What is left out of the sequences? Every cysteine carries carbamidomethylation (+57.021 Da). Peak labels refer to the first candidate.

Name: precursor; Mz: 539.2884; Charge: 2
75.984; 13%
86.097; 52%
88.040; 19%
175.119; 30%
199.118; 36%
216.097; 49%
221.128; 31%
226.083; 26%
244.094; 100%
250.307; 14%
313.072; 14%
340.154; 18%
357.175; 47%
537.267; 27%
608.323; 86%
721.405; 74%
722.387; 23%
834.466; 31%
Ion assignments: 175.12 -> y1; 608.32 -> y5; 721.41 -> y6; 244.09 -> b2; 357.18 -> b3; 226.08 -> b2-H2O; 340.15 -> b3-NH3; 216.10 -> a2; 86.10 -> immonium L/I
Best candidate: NEIIAQYAR (secure, 99%)
Modifications: none | Calculated mass: 1076.5615 Da | Precursor mass error: +0.7 ppm | Intensity explained: 70% | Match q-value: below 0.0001 | From protein: Small ribosomal subunit protein uS15 (rpsO, Q04JE2) | Protein positions: 9-17 | Protein's organism: Streptococcus pneumoniae | Measured neutral mass: 1076.562 Da | Residues whose order the peaks leave open: N1-E2, A5-A8

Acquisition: The study covers Streptococcus pneumoniae TIGR4 and Streptococcus pneumoniae D39. The digestion used trypsin. The mass spectrometer was Q Exactive HF.